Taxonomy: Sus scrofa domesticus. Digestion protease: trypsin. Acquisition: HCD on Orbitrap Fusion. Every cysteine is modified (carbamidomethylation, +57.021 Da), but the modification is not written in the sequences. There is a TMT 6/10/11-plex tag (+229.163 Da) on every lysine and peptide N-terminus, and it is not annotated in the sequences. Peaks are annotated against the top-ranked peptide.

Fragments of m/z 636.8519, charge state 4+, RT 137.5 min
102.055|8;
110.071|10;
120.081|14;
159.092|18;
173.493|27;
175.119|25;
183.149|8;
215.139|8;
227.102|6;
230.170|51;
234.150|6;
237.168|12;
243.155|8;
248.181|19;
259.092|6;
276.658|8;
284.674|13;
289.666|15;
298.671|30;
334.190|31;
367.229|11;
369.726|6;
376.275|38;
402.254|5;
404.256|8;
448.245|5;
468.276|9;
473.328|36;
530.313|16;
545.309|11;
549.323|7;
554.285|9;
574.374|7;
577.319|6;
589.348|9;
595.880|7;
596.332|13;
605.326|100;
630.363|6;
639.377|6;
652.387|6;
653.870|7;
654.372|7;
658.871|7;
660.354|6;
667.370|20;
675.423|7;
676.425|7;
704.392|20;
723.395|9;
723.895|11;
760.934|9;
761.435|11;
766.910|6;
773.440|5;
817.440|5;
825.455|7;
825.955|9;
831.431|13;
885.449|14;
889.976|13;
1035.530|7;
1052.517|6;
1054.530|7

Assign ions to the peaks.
[(102.055, "imm. E"), (110.071, "imm. H"), (120.081, "imm. F"), (175.119, "y1"), (230.170, "whole tag"), (289.666, "b3-H2O²⁺"), (298.671, "b3²⁺"), (334.190, "b4²⁺"), (367.229, "b1"), (404.256, "y4²⁺"), (448.245, "b6²⁺"), (468.276, "b2"), (589.348, "y7²⁺"), (596.332, "b3"), (639.377, "a4"), (653.870, "y8²⁺"), (654.372, "y8²⁺ isotope"), (667.370, "b4"), (704.392, "y9²⁺"), (760.934, "y10²⁺"), (761.435, "y10²⁺ isotope"), (825.455, "y11²⁺"), (825.955, "y11²⁺ isotope"), (889.976, "y12²⁺")]

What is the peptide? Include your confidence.
HTQAVEELTEQLEQFKR [firm]

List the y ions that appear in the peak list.
y1, y4, y7, y8, y9, y10, y11 and y12.